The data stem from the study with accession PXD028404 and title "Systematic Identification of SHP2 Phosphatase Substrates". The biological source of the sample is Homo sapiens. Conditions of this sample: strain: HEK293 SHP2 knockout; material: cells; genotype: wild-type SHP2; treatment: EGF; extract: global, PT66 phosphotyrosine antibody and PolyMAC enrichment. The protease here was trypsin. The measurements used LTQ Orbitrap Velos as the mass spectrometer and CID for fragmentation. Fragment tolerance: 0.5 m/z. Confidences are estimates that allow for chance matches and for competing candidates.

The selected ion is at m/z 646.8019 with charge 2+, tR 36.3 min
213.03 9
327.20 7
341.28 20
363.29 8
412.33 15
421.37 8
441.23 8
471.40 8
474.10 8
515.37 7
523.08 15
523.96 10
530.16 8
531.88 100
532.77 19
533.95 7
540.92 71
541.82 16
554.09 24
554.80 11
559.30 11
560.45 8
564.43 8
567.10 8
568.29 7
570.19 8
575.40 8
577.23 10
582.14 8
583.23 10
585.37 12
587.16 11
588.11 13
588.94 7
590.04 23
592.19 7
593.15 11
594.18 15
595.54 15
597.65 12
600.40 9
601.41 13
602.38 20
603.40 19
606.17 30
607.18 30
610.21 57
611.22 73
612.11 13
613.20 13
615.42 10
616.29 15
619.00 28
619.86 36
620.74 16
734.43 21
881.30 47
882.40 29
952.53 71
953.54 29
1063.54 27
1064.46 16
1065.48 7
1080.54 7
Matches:
1) LVQAFQY(ph)TDK [0.99]
Chemical formula: C56H86N13O20P
Intensity explained: 43%
Backbone bonds with an ion: 6 of 9
Protein: Peroxiredoxin-4 (PRDX4, Q13162)
Neutral mass: 1291.589 Da
Labelled peaks: b2 at 213.03 | b3 at 341.28 | y3 at 363.29 | b4 at 412.33 | y6²⁺ at 441.23 | y8-H2O²⁺ at 531.88 | y8²⁺ at 540.92 | b5 at 559.30 | y4 at 606.17 | y5 at 734.43 | y6 at 881.30 | y6 M+1 at 882.40 | y7 at 952.53 | y7 M+1 at 953.54 | y8-NH3 at 1063.54 | y8-NH3 M+1 at 1064.46 | y8 at 1080.54